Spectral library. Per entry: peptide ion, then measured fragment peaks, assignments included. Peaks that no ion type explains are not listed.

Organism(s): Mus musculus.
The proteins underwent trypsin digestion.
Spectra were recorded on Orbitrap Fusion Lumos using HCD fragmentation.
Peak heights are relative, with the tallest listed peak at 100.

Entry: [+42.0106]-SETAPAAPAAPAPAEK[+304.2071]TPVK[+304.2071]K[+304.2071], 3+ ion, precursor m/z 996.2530
102.055 3 a1
141.102 10 int. AP-CO
169.097 33 int. AP
240.134 50 int. APA
241.082 15 b2-H2O
259.093 5 b2
266.151 3 int. PAP
305.215 5 intact tag
311.172 11 int. APAA
332.145 4 a3
337.187 11 int. PAAP
342.130 100 b3-H2O
360.140 18 b3
408.225 13 int. PAAPA
413.167 58 b4-H2O
431.178 14 b4
451.320 10 y1
479.262 9 int. PAAPAA
528.230 3 b5
540.375 5 y4^2
581.257 4 b6-H2O
807.049 5 y6^2
831.487 3 int. PAEK[+304.2071]T
871.568 3 y7^2
883.622 9 y2
898.528 3 int. PAPAEK[+304.2071]
955.617 37 y9^2
991.131 6 y10^2
1039.661 40 y11^2
1075.179 11 y12^2
1079.746 21 y4
1159.226 21 y14^2
1180.790 6 y5
1278.781 3 y17^2
1910.210 4 y9
ID confidence: very high, 99%

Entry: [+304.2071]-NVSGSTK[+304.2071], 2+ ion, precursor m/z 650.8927
305.215 50 intact tag
419.258 71 b1
451.321 52 y1
490.332 23 a2
518.326 54 b2
552.370 28 y2
605.360 46 b3
639.401 30 y3
662.381 29 b4
696.421 49 y4
749.413 32 b5
783.452 100 y5
850.460 23 b6
882.523 35 y6
ID confidence: very high, 99%

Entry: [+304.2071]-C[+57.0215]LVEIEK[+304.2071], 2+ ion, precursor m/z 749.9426
305.215 47 intact tag
437.249 12 a1
451.321 91 y1
465.245 80 b1
550.335 20 a2
562.354 14 y2-H2O
578.330 67 b2
580.362 38 y2
677.399 63 b3
693.448 27 y3
804.478 9 y4-H2O
806.442 100 b4
822.490 48 y4
891.529 15 a5
919.525 38 b5
1034.641 13 y6
1048.567 50 b6
ID confidence: very high, 98%

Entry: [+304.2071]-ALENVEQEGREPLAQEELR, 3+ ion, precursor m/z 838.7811
175.119 34 y1
288.204 69 y2
305.216 30 intact tag
376.250 25 b1
489.341 24 b2
649.351 31 y11^2
732.422 46 b4
777.896 37 y13^2
955.519 100 y8
1049.539 39 b16^2
1114.064 47 b17^2
ID confidence: very high, 99%

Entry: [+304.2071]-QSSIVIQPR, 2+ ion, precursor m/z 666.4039
175.119 25 y1
255.145 57 y2-NH3
272.172 48 y2
305.215 85 intact tag
405.279 22 a1
433.273 39 b1
520.309 15 b2
607.339 26 b3
612.385 15 y5
692.426 15 a4
720.423 73 b4
812.501 22 y7
819.489 100 b5
899.532 64 y8
932.574 50 b6
1060.633 26 b7
ID confidence: very high, 99%